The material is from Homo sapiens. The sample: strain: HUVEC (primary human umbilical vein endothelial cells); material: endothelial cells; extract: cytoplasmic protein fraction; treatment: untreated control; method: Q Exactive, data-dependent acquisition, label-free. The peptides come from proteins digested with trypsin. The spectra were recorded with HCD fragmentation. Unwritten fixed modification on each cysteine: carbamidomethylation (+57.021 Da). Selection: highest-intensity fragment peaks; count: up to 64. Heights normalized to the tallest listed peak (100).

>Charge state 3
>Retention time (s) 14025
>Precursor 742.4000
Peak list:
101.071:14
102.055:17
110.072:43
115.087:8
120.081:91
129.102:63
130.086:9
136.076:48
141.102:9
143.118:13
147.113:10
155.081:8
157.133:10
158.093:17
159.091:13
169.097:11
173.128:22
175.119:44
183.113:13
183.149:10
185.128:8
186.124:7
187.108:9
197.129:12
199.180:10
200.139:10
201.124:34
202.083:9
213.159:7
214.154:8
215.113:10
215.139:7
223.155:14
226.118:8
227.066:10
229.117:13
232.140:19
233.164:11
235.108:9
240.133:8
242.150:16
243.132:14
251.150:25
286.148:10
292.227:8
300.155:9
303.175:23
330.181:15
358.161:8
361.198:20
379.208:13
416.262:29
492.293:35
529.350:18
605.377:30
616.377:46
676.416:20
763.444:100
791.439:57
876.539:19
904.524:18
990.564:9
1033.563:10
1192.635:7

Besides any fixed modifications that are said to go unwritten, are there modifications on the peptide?
None to report.

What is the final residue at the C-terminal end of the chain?
Arginine, R.

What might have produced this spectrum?
HLQLLADLEDSNIFSLIAGR
Reliability: 99%

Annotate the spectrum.
m/z 175.119: y1
m/z 232.140: y2
m/z 303.175: y3
m/z 416.262: y4
m/z 529.350: y5
m/z 616.377: y6
m/z 763.444: y7
m/z 990.564: y9
m/z 1192.635: y11
m/z 251.150: b2
m/z 379.208: b3
m/z 492.293: b4
m/z 605.377: b5
m/z 676.416: b6
m/z 791.439: b7
m/z 904.524: b8
m/z 1033.563: b9
m/z 158.093: y1-17
m/z 215.113: y2-17
m/z 286.148: y3-17
m/z 361.198: b3-18
m/z 223.155: a2
m/z 157.133: LA-28 internal
m/z 173.128: SL-28 internal
m/z 183.113: SL-18 internal
m/z 185.128: LA internal
m/z 201.124: SL internal
m/z 202.083: SN internal
m/z 214.154: LQ-28 internal
m/z 215.139: LE-28 internal
m/z 229.117: DL internal
m/z 235.108: FS internal
m/z 242.150: LQ internal
m/z 243.132: LE internal
m/z 300.155: LAD internal
m/z 358.161: DLE internal
m/z 101.071: Q immonium
m/z 102.055: E immonium
m/z 110.072: H immonium
m/z 120.081: F immonium

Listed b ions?
b2, b3, b4, b5, b6, b7, b8 and b9.